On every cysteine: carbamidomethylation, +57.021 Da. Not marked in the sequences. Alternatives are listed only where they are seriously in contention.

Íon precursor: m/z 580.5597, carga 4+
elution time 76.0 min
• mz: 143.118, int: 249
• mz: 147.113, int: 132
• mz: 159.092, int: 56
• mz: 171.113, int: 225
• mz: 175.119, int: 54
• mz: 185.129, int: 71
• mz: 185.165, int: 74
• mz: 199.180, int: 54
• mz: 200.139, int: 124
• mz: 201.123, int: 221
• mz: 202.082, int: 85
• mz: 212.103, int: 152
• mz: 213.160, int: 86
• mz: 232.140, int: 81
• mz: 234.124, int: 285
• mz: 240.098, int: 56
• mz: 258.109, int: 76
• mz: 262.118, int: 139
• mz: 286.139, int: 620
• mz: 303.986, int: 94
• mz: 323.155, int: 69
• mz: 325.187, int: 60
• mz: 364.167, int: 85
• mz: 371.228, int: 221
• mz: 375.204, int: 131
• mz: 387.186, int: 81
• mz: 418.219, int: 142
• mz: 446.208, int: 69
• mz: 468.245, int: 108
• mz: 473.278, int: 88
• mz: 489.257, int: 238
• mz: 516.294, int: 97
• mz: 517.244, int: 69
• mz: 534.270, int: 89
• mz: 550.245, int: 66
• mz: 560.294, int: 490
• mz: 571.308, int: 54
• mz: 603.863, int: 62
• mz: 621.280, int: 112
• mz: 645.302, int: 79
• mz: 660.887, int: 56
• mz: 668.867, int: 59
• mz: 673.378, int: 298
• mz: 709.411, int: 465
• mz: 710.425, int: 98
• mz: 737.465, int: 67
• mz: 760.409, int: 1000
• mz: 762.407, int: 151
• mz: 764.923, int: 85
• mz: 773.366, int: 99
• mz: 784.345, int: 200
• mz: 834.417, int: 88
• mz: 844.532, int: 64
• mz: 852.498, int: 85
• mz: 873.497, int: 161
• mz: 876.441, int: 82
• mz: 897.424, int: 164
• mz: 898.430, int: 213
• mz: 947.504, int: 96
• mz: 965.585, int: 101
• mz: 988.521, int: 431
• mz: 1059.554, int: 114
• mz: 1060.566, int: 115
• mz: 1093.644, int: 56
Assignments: {"y1 +K": 147.113, "y6": 737.465, "y7 +D": 852.498, "y8 +L": 965.585, "y9 +Q": 1093.644, "y10^2+ +I": 603.863, "y11^2+ +N": 660.887, "y12^2+ +P": 709.411, "y12^3+": 473.278, "y13^3+ +E": 516.294, "b2 +AK": 200.139, "b4 +MD": 446.208, "b5 +A": 517.244, "b6 +Q": 645.302, "b6^2+": 323.155, "b7 +Q": 773.366, "b7^2+": 387.186, "y13-H2O^2+": 764.923}
Best match: AKMDAQQEPNIQLDHLNLLK (0.99)
Modified residues: none
Formula: C100H167N29O32S
Calculated mass: 2318.2053 Da
Precursor mass error: +1.9 ppm
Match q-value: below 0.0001
Protein: Nucleobindin-1 (NUCB1, Q0P569)
Taxon: Bos taurus
Neutral mass: 2318.210 Da
Likely also present: VADISLAAWGR, charge 2, m/z 579.82; its peaks: b2 171.113, y1 175.119, y2 232.140, b3 286.139, y3 418.219, y4 489.257, y5 560.294, y6 673.378, y7 760.409, y8 873.497, y9 988.521, y10 1059.554

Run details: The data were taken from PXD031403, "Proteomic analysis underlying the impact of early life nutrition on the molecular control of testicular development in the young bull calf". The sample derives from Bos taurus. Experimental condition: material: testes parenchyma. Enzymatic digestion was performed using trypsin. Acquisition details: instrument Q Exactive, fragmentation HCD.